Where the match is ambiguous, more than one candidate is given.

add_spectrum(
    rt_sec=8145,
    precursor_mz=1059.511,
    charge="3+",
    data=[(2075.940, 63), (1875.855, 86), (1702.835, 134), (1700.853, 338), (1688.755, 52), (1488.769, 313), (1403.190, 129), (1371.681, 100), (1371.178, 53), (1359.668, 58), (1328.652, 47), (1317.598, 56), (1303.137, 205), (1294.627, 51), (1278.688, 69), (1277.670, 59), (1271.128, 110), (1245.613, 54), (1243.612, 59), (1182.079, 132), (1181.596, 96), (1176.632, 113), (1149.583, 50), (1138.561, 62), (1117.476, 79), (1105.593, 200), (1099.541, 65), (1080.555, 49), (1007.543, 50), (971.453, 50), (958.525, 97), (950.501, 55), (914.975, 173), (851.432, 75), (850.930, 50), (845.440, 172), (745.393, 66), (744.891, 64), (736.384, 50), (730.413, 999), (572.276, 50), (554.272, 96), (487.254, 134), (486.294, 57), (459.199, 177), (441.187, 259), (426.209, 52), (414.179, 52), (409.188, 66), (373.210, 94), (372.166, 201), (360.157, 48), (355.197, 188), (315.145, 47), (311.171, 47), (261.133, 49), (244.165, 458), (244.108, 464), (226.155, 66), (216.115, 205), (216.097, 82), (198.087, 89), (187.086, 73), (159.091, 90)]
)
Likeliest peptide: GWQSINESDM(ox)LAKPDPNTAFIDPFIEPK
Estimated probability: 99%
Next best: n/a
Formula: C143H214N34O46S | Explained intensity: 83% | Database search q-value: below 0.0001 | Protein match: Glutamine synthetase (glnA, O66514) | Position in protein: 60-87 | Species: Aquifex aeolicus | Observed mass: 3175.511 Da
Peak identities: y2 244.165; y3 373.210; y4 486.294; y6 730.413; y7 845.440; y8 958.525; y9 1105.593; y10 1176.632; y11 1277.670; y13 1488.769; y13^2+ 744.891; y15 1700.853; y15^2+ 850.930; y16^2+ 914.975; y17^2+ 950.501; y19^2+ 1080.555; y21^2+ 1181.596; y23^2+ 1303.137; y24^2+ 1359.668; y25^2+ 1403.190; b2 244.108; b3 372.166; b4 459.199; b5 572.276; b15 1688.755; y2-H2O 226.155; y3-H2O 355.197; y13-NH3^2+ 736.384; y21-CH4SO^2+ 1149.583; y23-CH4SO^2+ 1271.128; y23-NH3^2+ 1294.627; y25-CH4SO^2+ 1371.178; b4-H2O 441.187; b5-H2O 554.272; a2 216.115; internal QS-H2O 198.087; internal QS 216.097; internal WQ 315.145; internal DPF 360.157; internal PFIE 487.254; imm(W) 159.091; y13^2+ iso1 745.393; y15^2+ iso1 851.432; y25-CH4SO^2+ iso1 1371.681

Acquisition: Sample source (organism): Aquifex aeolicus. Conditions of this sample: strain: VF5; material: cells; medium: SME mineral medium with thiosulfate under H2/CO2; time: late exponential phase; extract: total protein extract (5% SDS), S-Trap digestion. Protease for the digest: trypsin. The spectra come from Q Exactive, and fragmentation was by HCD.